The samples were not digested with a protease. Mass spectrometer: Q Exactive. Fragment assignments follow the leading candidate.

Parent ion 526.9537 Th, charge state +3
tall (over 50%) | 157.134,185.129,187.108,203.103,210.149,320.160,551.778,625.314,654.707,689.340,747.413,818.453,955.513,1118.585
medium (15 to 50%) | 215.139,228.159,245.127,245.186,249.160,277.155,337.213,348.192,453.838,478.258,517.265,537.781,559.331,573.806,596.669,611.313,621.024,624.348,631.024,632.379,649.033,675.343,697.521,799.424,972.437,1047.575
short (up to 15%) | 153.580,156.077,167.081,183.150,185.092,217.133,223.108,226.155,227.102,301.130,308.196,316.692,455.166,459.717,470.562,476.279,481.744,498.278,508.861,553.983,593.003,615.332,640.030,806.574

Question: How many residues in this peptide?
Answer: It contains 14 residues.

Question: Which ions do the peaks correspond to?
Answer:
223.108: y2
320.160: y3
747.413: y7
818.453: y8
955.513: y9
478.258: y9(2+)
1118.585: y10
185.129: b2
573.806: b10(2+)
157.134: a2
348.192: int(AIY)

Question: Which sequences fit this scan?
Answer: IAIYYHASRAIPFG, probability 0.99

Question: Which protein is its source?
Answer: Transmembrane 9 superfamily member 3 (Tm9sf3, Q9ET30, Mus musculus), residues 378 to 391.